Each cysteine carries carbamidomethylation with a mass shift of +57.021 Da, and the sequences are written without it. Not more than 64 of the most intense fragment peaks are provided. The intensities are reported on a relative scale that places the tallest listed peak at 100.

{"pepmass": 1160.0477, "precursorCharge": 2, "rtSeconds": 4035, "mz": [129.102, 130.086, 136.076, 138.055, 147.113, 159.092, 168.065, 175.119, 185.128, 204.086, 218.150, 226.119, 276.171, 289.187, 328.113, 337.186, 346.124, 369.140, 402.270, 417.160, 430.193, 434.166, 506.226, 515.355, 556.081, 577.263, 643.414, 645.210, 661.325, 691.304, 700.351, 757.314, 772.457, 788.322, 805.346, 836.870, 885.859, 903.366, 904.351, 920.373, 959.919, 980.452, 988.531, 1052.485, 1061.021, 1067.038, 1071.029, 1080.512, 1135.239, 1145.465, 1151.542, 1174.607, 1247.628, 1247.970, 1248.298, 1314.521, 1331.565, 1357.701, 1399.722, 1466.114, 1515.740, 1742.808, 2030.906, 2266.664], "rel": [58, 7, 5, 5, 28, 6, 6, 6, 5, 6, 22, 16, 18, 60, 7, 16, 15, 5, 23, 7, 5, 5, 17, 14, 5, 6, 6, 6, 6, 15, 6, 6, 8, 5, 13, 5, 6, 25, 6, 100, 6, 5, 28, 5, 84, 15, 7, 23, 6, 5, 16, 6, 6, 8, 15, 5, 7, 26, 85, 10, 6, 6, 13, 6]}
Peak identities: 147.11 = y1 | 218.15 = y2 | 289.19 = y3 | 402.27 = y4 | 515.36 = y5 | 643.41 = y6 | 772.46 = y7 | 988.53 = y9 | 1174.61 = y10 | 1399.72 = y12 | 276.17 = b2 | 506.23 = b4 | 577.26 = b5 | 691.30 = b6 | 805.35 = b7 | 920.37 = b8 | 1331.57 = b11 | 2030.91 = b17 | 129.10 = y1-H2O | 130.09 = y1-NH3 | 788.32 = b7-NH3 | 1151.54 = prec-NH3++ | 185.13 = IA internal | 226.12 = PQ internal | 328.11 = SEE-H2O internal | 346.12 = SEE internal | 430.19 = KDDA internal | 757.31 = PQWSEE internal | 159.09 = imm W
Sequences that fit:
  FKDDANNDPQWSEEQLIAAK	high, 99%
Chemical formula: C101H151N27O36
Protein match: Bifunctional phosphoribosylaminoimidazole carboxylase/phosphoribosylaminoimidazole succinocarboxamide synthetase (PAICS, P22234)
Neutral mass: 2318.081 Da
Order taken from the database: F1-K2, P9-Q10, S12-E13

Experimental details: This sample is of Homo sapiens origin. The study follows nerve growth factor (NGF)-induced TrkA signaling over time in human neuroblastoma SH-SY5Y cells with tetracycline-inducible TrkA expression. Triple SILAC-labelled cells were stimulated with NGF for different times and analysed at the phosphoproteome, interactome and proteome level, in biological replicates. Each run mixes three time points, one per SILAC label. The sample: strain: SH-SY5Y; material: cells; genotype: tetracycline-inducible TrkA expression, induced; treatment: NGF, unstimulated control (SILAC mix); method: Q Exactive, triple SILAC labelling; extract: whole proteome, fractionated; silac time points: 0, 24, 48 h; fraction: F7. Peptide fragmentation: HCD.